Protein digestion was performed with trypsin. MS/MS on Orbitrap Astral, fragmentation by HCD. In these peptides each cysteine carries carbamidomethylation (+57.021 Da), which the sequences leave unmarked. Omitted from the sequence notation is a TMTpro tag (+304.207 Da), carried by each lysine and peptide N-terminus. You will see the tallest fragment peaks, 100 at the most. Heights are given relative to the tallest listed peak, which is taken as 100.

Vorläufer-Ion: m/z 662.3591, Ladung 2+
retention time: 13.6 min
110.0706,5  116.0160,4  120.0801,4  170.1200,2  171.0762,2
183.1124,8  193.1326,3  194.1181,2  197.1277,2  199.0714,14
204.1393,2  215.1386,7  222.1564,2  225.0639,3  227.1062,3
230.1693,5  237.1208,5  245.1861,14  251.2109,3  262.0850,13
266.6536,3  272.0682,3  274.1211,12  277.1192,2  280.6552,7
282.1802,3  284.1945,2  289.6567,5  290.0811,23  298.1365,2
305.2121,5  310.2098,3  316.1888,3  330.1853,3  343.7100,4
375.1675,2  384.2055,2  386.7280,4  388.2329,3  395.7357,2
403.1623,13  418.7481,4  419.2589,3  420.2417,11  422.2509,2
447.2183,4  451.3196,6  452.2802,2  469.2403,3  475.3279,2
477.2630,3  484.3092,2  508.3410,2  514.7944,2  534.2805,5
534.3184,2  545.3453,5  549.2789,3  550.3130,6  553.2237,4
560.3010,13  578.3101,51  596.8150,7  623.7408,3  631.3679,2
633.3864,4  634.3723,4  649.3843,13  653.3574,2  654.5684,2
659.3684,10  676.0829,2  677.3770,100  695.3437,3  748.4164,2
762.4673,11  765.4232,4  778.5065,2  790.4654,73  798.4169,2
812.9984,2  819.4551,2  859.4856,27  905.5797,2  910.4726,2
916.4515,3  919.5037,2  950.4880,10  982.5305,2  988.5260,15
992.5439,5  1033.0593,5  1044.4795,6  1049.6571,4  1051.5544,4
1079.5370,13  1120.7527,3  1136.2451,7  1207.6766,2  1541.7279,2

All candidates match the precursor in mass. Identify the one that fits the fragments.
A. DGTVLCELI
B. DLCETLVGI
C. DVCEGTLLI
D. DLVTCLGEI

A fits best. Count of matched b and y ions: 8 for A, 2 for B, 3 for C and 1 for D.

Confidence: high
Marked peaks:
- y2, 245.19
- internal CE-CO, 262.09
- internal CE-H2O, 272.07
- internal LC, 274.12
- internal CE, 290.08
- whole tag, 305.21
- internal LCE, 403.16
- b1, 420.24
- b2, 477.26
- a3, 550.31
- b3-H2O, 560.30
- b3, 578.31
- a4, 649.38
- p-H2O^2+, 653.36
- b4-H2O, 659.37
- b4, 677.38
- a5, 762.47
- b5, 790.47
- b6, 950.49
- b7, 1079.54